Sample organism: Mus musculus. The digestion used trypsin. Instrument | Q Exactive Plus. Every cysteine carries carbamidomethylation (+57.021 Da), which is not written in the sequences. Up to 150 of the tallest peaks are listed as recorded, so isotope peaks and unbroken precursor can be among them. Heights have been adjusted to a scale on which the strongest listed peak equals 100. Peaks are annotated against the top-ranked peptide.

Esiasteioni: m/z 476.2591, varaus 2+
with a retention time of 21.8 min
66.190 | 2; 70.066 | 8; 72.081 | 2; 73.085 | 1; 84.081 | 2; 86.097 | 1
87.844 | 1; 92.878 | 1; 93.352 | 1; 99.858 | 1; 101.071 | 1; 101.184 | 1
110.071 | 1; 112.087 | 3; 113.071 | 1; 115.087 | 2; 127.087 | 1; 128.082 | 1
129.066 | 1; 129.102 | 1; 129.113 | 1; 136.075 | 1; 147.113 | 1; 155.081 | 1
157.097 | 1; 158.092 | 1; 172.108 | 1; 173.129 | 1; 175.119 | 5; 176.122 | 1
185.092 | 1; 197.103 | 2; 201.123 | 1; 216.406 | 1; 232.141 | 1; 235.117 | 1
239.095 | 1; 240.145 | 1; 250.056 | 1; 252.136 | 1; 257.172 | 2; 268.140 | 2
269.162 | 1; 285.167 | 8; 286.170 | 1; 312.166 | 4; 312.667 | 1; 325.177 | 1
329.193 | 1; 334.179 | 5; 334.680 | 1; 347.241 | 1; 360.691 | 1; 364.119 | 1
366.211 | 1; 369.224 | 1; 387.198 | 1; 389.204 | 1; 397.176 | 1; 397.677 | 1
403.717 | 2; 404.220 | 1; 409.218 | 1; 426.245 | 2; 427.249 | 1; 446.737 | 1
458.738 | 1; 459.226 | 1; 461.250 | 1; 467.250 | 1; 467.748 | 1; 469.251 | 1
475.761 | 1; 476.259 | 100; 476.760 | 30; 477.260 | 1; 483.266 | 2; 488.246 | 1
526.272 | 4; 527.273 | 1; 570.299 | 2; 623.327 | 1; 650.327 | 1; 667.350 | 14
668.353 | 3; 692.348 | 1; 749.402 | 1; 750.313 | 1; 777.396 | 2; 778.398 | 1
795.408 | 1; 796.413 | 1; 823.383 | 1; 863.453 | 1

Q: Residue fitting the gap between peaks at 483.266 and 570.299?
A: The residue matching the gap of 87.033 is serine (S), residue mass 87.032.

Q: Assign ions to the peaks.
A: y1 +R = 175.119, y2 +G = 232.141, y3 +P = 329.193, y4 +P = 426.245, y5 +G = 483.266, y6 +S = 570.299, y7 +P = 667.350, y7(2+) = 334.179, b2 +AG = 129.066, b3 +R = 285.167, b5 +PS = 469.251, b6 +G = 526.272, b7 +P = 623.327, b7(2+) = 312.166, b8(2+) +P = 360.691, b9 +G = 777.396, b9(2+) = 389.204, y1-NH3 = 158.092, y4-NH3 = 409.218, y7-NH3 = 650.327, y7-H2O(2+) = 325.177, y8-NH3(2+) = 403.717, y9-NH3 = 863.453, b3-NH3 = 268.140, a2 = 101.071, a3 = 257.172, a9 = 749.402, precursor-H2O(2+) = 467.250, precursor-NH3(2+) = 467.748, precursor(2+) = 476.259, internal GP-CO = 127.087, internal GP = 155.081, internal PS-CO = 157.097, internal PS = 185.092, internal GPP = 252.136, immonium P = 70.066, immonium R-NH3 = 112.087, immonium R = 129.113, y1 M+1 = 176.122, b3 M+1 = 286.170, b7(2+) M+1 = 312.667, y7(2+) M+1 = 334.680, y8-NH3(2+) M+1 = 404.220, y4 M+1 = 427.249, precursor(2+) M+1 = 476.760, precursor(2+) M+2 = 477.260, b6 M+1 = 527.273, y7 M+1 = 668.353, b9 M+1 = 778.398

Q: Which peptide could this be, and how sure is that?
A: AGRPSGPPGR
Match probability: 0.99

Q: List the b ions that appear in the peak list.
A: b2, b3, b5, b6, b7, b8 and b9.

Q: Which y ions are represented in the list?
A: y1, y2, y3, y4, y5, y6 and y7.

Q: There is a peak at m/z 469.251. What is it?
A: m/z 469.251 is assigned as b5, that is, the first 5 residues (AGRPS), charge 1+.